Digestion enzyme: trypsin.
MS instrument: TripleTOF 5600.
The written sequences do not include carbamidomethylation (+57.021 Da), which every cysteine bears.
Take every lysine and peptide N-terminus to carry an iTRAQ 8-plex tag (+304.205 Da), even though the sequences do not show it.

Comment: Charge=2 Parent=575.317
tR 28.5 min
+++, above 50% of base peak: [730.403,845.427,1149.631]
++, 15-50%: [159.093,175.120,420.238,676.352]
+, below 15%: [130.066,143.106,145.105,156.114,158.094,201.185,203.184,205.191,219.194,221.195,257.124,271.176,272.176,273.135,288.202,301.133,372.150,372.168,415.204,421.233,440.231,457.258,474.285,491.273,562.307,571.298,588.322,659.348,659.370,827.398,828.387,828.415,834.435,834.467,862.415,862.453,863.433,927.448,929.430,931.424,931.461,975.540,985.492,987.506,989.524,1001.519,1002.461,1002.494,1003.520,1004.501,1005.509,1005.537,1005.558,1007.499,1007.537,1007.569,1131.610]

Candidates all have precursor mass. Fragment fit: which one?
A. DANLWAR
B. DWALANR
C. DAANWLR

Final answer: C, DAANWLR. Count of matched b and y ions: 5 for A, 3 for B and 10 for C.

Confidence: firm, 99%
Peaks accounted for:
- prec, 1149.63
- y6, 730.40
- b4, 676.35
- b1, 420.24
- y1, 175.12
- W immonium, 159.09
- b3, 562.31
- b2, 491.27
- y5, 659.37
- y4-NH3, 571.30
- y1-NH3, 158.09
- y2-NH3, 271.18
- y3, 474.29
- y3-NH3, 457.26
- y2, 288.20
- y4, 588.32
- int. AAN, 257.12